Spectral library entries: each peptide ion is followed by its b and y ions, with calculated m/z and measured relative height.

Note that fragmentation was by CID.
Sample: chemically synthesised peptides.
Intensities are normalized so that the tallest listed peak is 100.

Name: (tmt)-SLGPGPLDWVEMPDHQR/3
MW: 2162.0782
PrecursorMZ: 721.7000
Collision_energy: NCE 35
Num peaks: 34
303.18 5 y2
317.20 6 b1
326.66 13 y5 2+
392.18 17 y6 2+
430.29 16 b2
440.24 19 y3
456.70 8 y7 2+
487.31 28 b3
506.24 13 y8 2+
555.26 6 y4
584.36 4 b4
599.28 34 y9 2+
641.38 33 b5
652.32 100 y5
656.79 14 y10 2+
713.33 5 y11 2+
738.43 1 b6
761.86 3 y12 2+
783.36 33 y6
790.37 3 y13 2+
838.90 7 y14 2+
851.52 21 b7
867.41 4 y15 2+
912.40 75 y7
930.96 7 b15 2+
966.55 76 b8
994.99 7 b16 2+
1011.47 26 y8
1152.63 15 b9
1197.55 7 y9
1251.69 6 b10
1312.57 5 y10
1380.74 11 b11
1511.78 3 b12

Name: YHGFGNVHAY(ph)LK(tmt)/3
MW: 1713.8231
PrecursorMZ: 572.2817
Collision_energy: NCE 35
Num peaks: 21
301.13 22 b2
358.15 2 b3
376.28 5 y1
402.22 4 y4 2+
456.71 3 b8 2+
470.75 5 y5 2+
489.36 4 y2
492.23 2 b9 2+
505.22 1 b4
520.28 2 y6 2+
605.81 8 y8 2+
613.74 2 b10 2+
670.28 3 b11 2+
679.35 9 y9 2+
707.86 100 y10 2+
732.39 4 y3
775.35 2 b7
776.39 2 y11 2+
803.43 5 y4
912.41 1 b8
940.49 1 y5

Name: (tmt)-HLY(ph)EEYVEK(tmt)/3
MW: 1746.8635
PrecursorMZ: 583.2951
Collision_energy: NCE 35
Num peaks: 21
253.16 1 y2 2+
302.70 6 y3 2+
362.18 2 b3 2+
367.23 1 b1
376.28 71 y1
384.23 7 y4 2+
426.70 4 b4 2+
448.75 2 y5 2+
491.22 42 b5 2+
505.32 100 y2
572.75 100 b6 2+
604.39 30 y3
622.28 64 b7 2+
686.80 34 b8 2+
691.33 1 y8 2+
723.34 17 b3
767.45 4 y4
852.39 2 b4
896.49 2 y5
981.43 15 b5
1144.49 11 b6

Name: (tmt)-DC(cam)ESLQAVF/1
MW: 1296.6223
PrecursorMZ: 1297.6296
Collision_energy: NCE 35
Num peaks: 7
505.23 3 b2
634.27 13 b3
721.30 16 b4
834.39 25 b5
962.45 74 b6
1033.48 100 b7
1132.55 95 b8

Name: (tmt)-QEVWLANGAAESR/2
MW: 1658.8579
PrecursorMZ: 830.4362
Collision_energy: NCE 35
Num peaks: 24
262.15 20 y2
358.23 29 b1
391.19 3 y3
462.23 5 y4
487.27 92 b2
533.27 5 y5
586.34 84 b3
587.30 12 y11 2+
590.29 17 y6
704.33 26 y7
772.42 64 b4
775.37 55 y8
885.50 47 b5
888.45 54 y9
956.54 42 b6
1070.58 23 b7
1074.53 100 y10
1127.60 9 b8
1173.60 60 y11
1198.64 18 b9
1269.68 15 b10
1302.64 49 y12
1398.72 49 b11
1485.75 12 b12